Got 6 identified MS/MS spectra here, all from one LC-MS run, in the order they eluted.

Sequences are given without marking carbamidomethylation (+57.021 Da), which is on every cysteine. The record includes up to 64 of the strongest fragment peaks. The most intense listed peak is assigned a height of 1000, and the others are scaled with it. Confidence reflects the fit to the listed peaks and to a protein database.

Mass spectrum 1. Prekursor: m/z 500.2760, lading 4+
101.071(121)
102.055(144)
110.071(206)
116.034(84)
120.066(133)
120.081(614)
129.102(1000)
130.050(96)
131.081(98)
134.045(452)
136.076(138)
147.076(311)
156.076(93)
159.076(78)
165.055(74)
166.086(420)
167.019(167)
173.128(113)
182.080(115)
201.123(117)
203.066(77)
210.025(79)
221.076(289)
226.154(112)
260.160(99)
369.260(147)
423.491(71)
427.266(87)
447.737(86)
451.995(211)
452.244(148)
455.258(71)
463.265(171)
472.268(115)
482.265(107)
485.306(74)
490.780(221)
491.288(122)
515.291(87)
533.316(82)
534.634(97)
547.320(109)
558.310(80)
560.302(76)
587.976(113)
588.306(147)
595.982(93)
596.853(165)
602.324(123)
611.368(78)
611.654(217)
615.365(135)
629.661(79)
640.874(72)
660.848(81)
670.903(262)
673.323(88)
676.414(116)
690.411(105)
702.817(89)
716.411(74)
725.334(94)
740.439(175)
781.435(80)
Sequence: KVEKVTSHAIVKEVTQSD, probability 0.90
Modified residues: none
Precursor error: -2.2 ppm
Fragment matches: 134.045 is y1, 221.076 is y2, 485.306 is b4, 455.258 is b8 2+, 490.780 is b9 2+, 547.320 is b10 2+, 596.853 is b11 2+, 116.034 is y1-H2O, 203.066 is y2-H2O, 482.265 is b9-NH3 2+, 716.411 is b13-H2O 2+, 101.071 is Imm-Q, 102.055 is Imm-E, 110.071 is Imm-H

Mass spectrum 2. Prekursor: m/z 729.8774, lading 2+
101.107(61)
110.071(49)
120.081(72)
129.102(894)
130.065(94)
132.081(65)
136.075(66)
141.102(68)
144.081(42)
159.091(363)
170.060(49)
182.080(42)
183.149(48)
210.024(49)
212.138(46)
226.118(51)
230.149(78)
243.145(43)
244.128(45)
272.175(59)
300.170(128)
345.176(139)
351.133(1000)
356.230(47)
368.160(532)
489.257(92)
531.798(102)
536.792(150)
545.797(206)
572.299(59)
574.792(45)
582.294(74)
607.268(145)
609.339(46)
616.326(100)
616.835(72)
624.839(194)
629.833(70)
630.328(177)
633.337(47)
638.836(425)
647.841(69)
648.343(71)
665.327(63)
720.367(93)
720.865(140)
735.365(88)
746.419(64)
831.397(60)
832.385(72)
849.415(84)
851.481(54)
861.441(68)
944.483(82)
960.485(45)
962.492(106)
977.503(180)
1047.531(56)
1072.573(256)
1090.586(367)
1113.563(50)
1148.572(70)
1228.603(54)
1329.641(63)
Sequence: KTDFDKNKIWY via the M+1 peak, probability 0.99
Modified residues: none
Fragment matches: 182.080 is y1, 368.160 is y2, 609.339 is y4, 851.481 is y6, 1113.563 is y8, 1228.603 is y9, 1329.641 is y10, 665.327 is y10 2+, 230.149 is b2, 345.176 is b3, 607.268 is b5, 735.365 is b6, 849.415 is b7, 977.503 is b8, 489.257 is b8 2+, 1090.586 is b9, 545.797 is b9 2+, 638.836 is b10 2+, 212.138 is b2-H2O, 831.397 is b7-H2O, 832.385 is b7-NH3, 960.485 is b8-NH3, 1072.573 is b9-H2O, 536.792 is b9-H2O 2+, 629.833 is b10-H2O 2+, 630.328 is b10-NH3 2+, 101.107 is a1, 720.367 is parent-H2O 2+, 720.865 is parent-NH3 2+, 243.145 is int(KN), 244.128 is int(DK), 272.175 is int(IW-CO), 300.170 is int(IW), 356.230 is int(NKI), 120.081 is Imm-F, 136.075 is Imm-Y, 159.091 is Imm-W

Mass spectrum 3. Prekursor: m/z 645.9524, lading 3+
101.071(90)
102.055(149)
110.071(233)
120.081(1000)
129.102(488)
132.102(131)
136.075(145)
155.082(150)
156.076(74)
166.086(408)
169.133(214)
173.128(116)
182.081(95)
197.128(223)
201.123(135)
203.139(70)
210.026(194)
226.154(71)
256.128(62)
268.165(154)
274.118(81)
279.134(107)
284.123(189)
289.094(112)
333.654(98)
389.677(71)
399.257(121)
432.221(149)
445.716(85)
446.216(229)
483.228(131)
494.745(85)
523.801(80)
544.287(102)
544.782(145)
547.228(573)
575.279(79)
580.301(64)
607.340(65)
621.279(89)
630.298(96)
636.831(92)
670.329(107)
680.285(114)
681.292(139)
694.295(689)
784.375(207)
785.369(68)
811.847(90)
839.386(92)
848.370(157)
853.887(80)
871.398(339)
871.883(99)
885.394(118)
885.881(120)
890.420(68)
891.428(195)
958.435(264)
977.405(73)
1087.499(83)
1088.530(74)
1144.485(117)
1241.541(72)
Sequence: RQM(ox)DFPGESSNNRSFF via the M+1 peak, probability 0.99
Modified residues: oxidation on M3
Fragment matches: 166.086 is y1, 670.329 is y5, 784.375 is y6, 871.398 is y7, 958.435 is y8, 1144.485 is y10, 1241.541 is y11, 621.279 is y11 2+, 547.228 is b4, 274.118 is b4 2+, 694.295 is b5, 848.370 is b7, 977.405 is b8, 811.847 is b14 2+, 885.394 is b15 2+, 483.228 is b4-CH4SO, 630.298 is b5-CH4SO, 155.082 is int(PG), 284.123 is int(PGE), 101.071 is Imm-Q, 102.055 is Imm-E, 120.081 is Imm-F

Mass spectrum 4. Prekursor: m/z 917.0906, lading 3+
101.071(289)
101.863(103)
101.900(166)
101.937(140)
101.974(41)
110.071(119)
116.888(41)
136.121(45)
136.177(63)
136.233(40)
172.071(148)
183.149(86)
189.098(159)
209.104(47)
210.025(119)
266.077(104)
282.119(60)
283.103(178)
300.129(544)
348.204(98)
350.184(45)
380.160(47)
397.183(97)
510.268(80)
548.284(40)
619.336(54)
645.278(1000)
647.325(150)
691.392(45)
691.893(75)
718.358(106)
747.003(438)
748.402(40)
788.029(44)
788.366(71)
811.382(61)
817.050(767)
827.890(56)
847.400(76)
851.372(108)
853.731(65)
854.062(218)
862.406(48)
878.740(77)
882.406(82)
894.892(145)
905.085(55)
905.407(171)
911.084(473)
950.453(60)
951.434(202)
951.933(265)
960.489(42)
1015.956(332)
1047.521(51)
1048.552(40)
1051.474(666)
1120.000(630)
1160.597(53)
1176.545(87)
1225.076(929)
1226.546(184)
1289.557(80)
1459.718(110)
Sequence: NGQPIHAELSPVTDFREACCRQY via the M+1 peak, probability 0.90
Modified residues: only the fixed ones
Fragment matches: 1289.557 is y9, 645.278 is y9 2+, 851.372 is y13 2+, 894.892 is y14 2+, 951.434 is y15 2+, 1015.956 is y16 2+, 1051.474 is y17 2+, 1120.000 is y18 2+, 1176.545 is y19 2+, 1225.076 is y20 2+, 817.050 is y20 3+, 878.740 is y22 3+, 172.071 is b2, 300.129 is b3, 397.183 is b4, 510.268 is b5, 647.325 is b6, 718.358 is b7, 847.400 is b8, 960.489 is b9, 1047.521 is b10, 1459.718 is b14, 282.119 is b3-H2O, 283.103 is b3-NH3, 380.160 is b4-NH3, 911.084 is parent-NH3 3+, 209.104 is int(HA), 348.204 is int(PIH), 548.284 is int(PIHAE), 101.071 is Imm-Q, 110.071 is Imm-H, 951.933 is y15 2+ iso1

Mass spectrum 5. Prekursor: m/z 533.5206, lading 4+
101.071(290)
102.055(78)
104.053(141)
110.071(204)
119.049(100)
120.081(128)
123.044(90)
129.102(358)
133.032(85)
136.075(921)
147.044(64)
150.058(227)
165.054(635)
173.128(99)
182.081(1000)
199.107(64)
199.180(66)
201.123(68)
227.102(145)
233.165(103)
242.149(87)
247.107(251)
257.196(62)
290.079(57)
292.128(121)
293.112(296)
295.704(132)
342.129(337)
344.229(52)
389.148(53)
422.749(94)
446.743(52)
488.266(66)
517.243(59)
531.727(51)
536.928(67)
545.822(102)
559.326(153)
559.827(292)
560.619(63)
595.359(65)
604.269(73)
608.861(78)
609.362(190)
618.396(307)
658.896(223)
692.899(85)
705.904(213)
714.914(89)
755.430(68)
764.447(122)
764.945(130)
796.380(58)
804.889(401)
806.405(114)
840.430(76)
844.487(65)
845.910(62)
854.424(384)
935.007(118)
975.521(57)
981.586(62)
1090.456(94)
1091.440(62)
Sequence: KKTFLPEMSEKCEVLQY via the M+1 peak, probability 0.90
Modified residues: only the fixed ones
Fragment matches: 182.081 is y1, 257.196 is b2, 129.102 is b2 2+, 618.396 is b5, 844.487 is b7, 422.749 is b7 2+, 975.521 is b8, 488.266 is b8 2+, 804.889 is b13 2+, 536.928 is b13 3+, 854.424 is b14 2+, 292.128 is y2-H2O, 293.112 is y2-NH3, 796.380 is b13-NH3 2+, 845.910 is b14-NH3 2+, 199.107 is int(PE-CO), 227.102 is int(PE), 242.149 is int(LQ), 290.079 is int(CE), 389.148 is int(CEV), 517.243 is int(KCEV), 101.071 is Imm-Q, 102.055 is Imm-E, 104.053 is Imm-M, 120.081 is Imm-F, 136.075 is Imm-Y

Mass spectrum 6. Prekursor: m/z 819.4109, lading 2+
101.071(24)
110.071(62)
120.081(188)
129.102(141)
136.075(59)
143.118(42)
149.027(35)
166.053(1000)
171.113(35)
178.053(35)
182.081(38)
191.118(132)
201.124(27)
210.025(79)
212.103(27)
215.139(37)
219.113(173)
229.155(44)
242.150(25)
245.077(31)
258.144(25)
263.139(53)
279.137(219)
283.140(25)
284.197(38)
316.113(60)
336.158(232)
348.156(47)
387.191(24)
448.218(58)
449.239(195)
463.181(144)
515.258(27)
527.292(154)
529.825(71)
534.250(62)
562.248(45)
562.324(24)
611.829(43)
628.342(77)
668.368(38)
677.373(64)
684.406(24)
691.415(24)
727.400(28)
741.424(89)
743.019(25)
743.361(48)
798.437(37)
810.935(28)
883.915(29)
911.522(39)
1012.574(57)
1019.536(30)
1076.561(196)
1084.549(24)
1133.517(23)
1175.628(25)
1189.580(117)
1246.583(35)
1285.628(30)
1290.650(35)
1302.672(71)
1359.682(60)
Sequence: FAEDVGSNKGAIIGLM(ox), probability 0.99
Modified residues: oxidation on M16
Precursor error: -3.5 ppm
Fragment matches: 166.053 is y1, 279.137 is y2, 336.158 is y3, 449.239 is y4, 562.324 is y5, 1019.536 is y10, 1076.561 is y11, 1175.628 is y12, 1290.650 is y13, 219.113 is b2, 348.156 is b3, 463.181 is b4, 562.248 is b5, 1189.580 is b12, 1302.672 is b13, 1359.682 is b14, 215.139 is y2-CH4SO, 1012.574 is y11-CH4SO, 1285.628 is b13-NH3, 191.118 is a2, 534.250 is a5, 143.118 is int(IG-CO), 171.113 is int(IG), 242.150 is int(GAI), 245.077 is int(ED), 284.197 is int(IIG), 316.113 is int(AED), 120.081 is Imm-F

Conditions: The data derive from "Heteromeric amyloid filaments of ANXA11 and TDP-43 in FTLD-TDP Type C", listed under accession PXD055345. Organism(s): Homo sapiens. Experimental condition: material: prefrontal cortex, sarkosyl-insoluble filament extract; clinical group: FTLD-TDP type C; extract: sarkosyl-insoluble, chymotrypsin digest; fraction: 4. Proteins were digested with chymotrypsin. The mass spectrometer used was Q Exactive Plus, with HCD as the fragmentation method.